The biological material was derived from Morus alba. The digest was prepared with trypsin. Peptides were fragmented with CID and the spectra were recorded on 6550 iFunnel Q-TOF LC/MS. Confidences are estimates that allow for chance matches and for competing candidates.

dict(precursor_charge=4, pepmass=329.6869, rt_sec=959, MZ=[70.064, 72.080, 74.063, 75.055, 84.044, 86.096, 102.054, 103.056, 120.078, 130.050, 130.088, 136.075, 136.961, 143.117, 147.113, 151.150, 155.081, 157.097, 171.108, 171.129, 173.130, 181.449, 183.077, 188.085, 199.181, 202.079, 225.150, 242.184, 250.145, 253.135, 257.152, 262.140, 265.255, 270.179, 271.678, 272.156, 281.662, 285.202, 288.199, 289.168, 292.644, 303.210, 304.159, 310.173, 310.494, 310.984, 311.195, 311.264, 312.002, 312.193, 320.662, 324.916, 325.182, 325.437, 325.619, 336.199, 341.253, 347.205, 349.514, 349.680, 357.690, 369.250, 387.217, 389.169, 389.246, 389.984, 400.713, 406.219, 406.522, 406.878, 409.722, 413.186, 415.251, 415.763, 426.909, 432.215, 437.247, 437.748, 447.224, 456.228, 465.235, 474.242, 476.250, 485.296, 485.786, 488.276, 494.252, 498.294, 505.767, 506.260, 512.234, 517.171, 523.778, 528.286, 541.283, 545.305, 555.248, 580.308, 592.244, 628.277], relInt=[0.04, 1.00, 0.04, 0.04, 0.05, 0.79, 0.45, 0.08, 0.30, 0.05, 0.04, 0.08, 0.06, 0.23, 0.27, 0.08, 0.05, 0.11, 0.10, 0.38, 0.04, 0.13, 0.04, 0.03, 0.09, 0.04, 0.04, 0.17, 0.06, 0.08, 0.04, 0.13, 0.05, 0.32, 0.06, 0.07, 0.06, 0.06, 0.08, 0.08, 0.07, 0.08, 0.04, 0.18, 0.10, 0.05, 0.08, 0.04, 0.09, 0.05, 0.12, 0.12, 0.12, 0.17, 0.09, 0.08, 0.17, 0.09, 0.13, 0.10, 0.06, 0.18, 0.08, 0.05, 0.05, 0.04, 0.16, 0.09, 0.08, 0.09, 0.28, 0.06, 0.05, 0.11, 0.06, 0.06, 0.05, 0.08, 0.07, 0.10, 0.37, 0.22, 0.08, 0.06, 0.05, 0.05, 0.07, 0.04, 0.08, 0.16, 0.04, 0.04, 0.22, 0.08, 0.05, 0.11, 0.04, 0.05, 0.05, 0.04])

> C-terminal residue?
Lysine [K].

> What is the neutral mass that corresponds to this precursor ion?
1314.718 Da, obtained as 4 × (m/z − 1.00728).

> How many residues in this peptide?
Peptide length = 11 residues.

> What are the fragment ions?
147.113 y1; 303.210 y2; 409.722 y6 2+; 474.242 y7 2+; 523.778 y8 2+; 349.514 y8 3+; 580.308 y9 2+; 387.217 y9 3+; 406.219 y10 3+; 157.097 b2; 270.179 b3; 369.250 b4; 498.294 b5; 130.088 y1-NH3; 285.202 y2-H2O; 271.678 y4-H2O 2+; 336.199 y5-H2O 2+; 400.713 y6-H2O 2+; 465.235 y7-H2O 2+; 242.184 a3; 341.253 a4; 325.182 prec-H2O 4+; 72.080 imm(V); 84.044 imm(E-H2O); 86.096 imm(L/I); 102.054 imm(E); 103.056 imm(E) 13C

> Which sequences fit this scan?
VGIVEEEEKRK, 0.99

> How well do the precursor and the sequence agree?
From the calculated m/z, 329.6859, an error of +3.2 ppm follows.

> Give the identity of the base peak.
The peak at m/z 72.080 comes from imm(V), that is, the immonium ion of valine.

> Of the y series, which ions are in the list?
y1, y2, y6, y7, y8, y9 and y10.